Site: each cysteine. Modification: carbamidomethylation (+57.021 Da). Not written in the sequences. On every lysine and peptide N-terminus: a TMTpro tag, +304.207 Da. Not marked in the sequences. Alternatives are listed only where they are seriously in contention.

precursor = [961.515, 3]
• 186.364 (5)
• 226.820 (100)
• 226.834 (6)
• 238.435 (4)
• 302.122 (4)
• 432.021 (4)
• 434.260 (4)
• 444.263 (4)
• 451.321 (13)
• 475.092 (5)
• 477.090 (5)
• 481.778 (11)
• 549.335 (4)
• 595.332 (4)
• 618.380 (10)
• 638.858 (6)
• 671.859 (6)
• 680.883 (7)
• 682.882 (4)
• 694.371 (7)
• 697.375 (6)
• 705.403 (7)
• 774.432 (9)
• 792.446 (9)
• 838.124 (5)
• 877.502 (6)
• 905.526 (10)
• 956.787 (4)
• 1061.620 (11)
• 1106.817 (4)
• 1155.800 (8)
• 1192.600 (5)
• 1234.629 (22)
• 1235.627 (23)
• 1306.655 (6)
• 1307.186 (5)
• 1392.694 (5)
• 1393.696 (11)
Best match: EAISSLGVNTTLSAPIQSDFLMAGR - 90%
Modifications: only the fixed ones; Elemental formula: C119[13C]7H209N31[15N]2O41S; Share of listed intensity explained: 32%; Bond coverage: 9 of 24; Protein's organism: Bdellovibrio bacteriovorus; Measured neutral mass: 2881.523 Da
Explained peaks: 434.260 = b1 | 618.380 = b3 | 694.371 = y6 | 705.403 = b4 | 774.432 = b5-H2O | 792.446 = b5 | 905.526 = b6 | 1061.620 = b8 | 1234.629 = y11 | 1235.627 = y11 isotope | 1392.694 = y13

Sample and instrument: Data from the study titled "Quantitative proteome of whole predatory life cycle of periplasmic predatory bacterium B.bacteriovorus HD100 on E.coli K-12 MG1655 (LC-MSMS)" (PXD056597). Derived from Bdellovibrio bacteriovorus HD100. Sample details: strain: HD100 and K-12 MG1655; material: cell pellet; genotype: wild type; medium: Ca/HEPES buffer. Enzyme used for proteolysis: trypsin. Analysis was carried out on Orbitrap Fusion Lumos.